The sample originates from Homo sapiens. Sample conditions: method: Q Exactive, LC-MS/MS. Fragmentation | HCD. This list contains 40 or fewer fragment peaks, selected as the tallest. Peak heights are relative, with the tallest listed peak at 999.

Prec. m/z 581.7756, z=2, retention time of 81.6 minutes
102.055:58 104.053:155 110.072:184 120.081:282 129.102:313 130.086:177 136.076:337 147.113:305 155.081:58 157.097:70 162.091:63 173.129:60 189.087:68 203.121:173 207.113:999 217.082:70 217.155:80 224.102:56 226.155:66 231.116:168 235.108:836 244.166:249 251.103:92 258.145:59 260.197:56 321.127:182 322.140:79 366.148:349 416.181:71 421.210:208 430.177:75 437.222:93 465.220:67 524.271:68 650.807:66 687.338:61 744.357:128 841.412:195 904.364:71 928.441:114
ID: SFSPGYTFEK (0.99)
Chemical formula: C55H75N11O17 | Precursor mass error: +2.1 ppm | Species: Homo sapiens | Measured neutral mass: 1161.537 Da | Residues whose order the peaks leave open: S1-F2, T7-E9
Peak identities: 102.055 [imm. E], 120.081 [imm. F], 129.102 [y1-H2O], 130.086 [y1-NH3], 136.076 [imm. Y], 147.113 [y1], 155.081 [internal PG], 207.113 [a2], 235.108 [b2], 258.145 [y2-H2O], 322.140 [b3], 421.210 [y7^2], 524.271 [y4], 687.338 [y5], 744.357 [y6], 841.412 [y7], 928.441 [y8]